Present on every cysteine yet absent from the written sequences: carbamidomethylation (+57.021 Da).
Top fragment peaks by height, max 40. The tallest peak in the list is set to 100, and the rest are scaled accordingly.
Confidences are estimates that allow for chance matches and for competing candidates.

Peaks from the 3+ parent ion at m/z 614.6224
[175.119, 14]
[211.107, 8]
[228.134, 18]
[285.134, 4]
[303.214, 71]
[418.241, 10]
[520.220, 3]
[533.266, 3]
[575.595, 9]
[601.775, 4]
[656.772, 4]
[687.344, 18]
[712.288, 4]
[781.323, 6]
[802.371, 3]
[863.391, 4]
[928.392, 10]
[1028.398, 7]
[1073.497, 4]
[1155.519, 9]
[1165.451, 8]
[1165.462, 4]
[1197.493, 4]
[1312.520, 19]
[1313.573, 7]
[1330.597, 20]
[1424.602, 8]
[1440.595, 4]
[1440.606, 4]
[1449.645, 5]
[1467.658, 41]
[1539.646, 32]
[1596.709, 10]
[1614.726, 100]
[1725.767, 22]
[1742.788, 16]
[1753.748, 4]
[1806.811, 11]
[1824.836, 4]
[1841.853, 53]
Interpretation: VQFHQERDDGPN[Deamidated]DKR (prob. 99%)
PTMs: deamidation on N12
Elemental formula: C76H116N26O28
Error: +0.1 ppm
Intensity explained: 81%
Bond coverage: 12 of 14
Order not fixed by the main ion series: R7-D8, G10-P11
Assignments:
| m/z | ion |
|---|---|
| 175.119 | y1 |
| 303.214 | y2 |
| 418.241 | y3 |
| 533.266 | y4 |
| 687.344 | y6 |
| 802.371 | y7 |
| 1073.497 | y9 |
| 601.775 | y10++ |
| 1330.597 | y11 |
| 1467.658 | y12 |
| 1614.726 | y13 |
| 1742.788 | y14 |
| 228.134 | b2 |
| 1155.519 | b9 |
| 1539.646 | b13 |
| 1313.573 | y11-NH3 |
| 1449.645 | y12-H2O |
| 1596.709 | y13-H2O |
| 1725.767 | y14-NH3 |
| 863.391 | y14-NH3++ |
| 211.107 | b2-NH3 |
| 1841.853 | p |
| 285.134 | int FH |

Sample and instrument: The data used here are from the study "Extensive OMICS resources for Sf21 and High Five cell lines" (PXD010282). Species listed for the study: Spodoptera frugiperda and Trichoplusia ni. Sample details: strain: High Five; material: cells; extract: tryptic peptides, high pH reversed-phase prefractionated; method: MaxQuant Andromeda peak list, HCD FTMS. Proteolytic enzyme: trypsin. Fragment peaks have been charge-reduced to 1+ wherever their charge could be determined.